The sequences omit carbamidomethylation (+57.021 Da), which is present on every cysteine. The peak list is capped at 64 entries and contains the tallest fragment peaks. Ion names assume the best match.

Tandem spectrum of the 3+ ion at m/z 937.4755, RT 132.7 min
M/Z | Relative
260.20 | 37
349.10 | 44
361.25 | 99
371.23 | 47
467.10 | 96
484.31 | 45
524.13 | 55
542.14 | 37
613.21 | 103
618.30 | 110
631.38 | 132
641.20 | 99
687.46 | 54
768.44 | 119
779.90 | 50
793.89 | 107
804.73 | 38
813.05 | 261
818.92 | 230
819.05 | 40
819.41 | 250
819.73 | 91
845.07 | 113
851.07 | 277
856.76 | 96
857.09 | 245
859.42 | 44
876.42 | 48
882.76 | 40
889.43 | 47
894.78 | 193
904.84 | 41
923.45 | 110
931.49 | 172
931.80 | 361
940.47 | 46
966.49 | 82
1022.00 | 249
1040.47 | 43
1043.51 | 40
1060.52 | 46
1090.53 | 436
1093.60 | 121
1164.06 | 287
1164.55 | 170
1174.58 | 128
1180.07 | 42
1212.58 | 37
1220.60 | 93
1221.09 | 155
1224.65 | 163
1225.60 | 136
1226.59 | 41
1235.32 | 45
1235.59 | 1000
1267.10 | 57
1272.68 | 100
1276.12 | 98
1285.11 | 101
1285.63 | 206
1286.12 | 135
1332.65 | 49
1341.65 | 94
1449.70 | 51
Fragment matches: 260.20 (y2) | 361.25 (y3) | 371.23 (b3) | 484.31 (b4) | 631.38 (b5) | 687.46 (y6) | 768.44 (b6) | 793.89 (b13(2+)) | 818.92 (y14(2+)) | 857.09 (y21(3+)) | 859.42 (b14(2+)) | 876.42 (y15(2+)) | 894.78 (y22(3+)) | 923.45 (b15(2+)) | 931.49 (b7) | 931.80 (precursor-17(3+)) | 940.47 (y16(2+)) | 1022.00 (y17(2+)) | 1090.53 (y18(2+)) | 1093.60 (y9) | 1164.06 (y19(2+)) | 1174.58 (b9) | 1220.60 (y20(2+)) | 1221.09 (y20(2+)+i) | 1224.65 (y10) | 1225.60 (b20(2+)) | 1267.10 (b21-18(2+)) | 1276.12 (b21(2+)) | 1285.11 (y21(2+)) | 1285.63 (b11-17) | 1332.65 (b22(2+)) | 1341.65 (y22(2+)) | 1449.70 (b12)
Peptide call: KIELFHYQDGAFHMQYDRAVTLK
Certainty: high
Share of listed intensity explained: 55%
Bonds covered: 17 of 22
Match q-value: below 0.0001
Protein: Protein disulfide-isomerase A5 (Pdia5, Q921X9)

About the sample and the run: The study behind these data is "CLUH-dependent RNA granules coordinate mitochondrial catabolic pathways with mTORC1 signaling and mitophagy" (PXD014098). The sample was prepared from Mus musculus. Conditions of this sample: material: primary hepatocytes; genotype: liver-specific Cluh knockout. Protease used: trypsin. Instrument and fragmentation method: Q Exactive, HCD.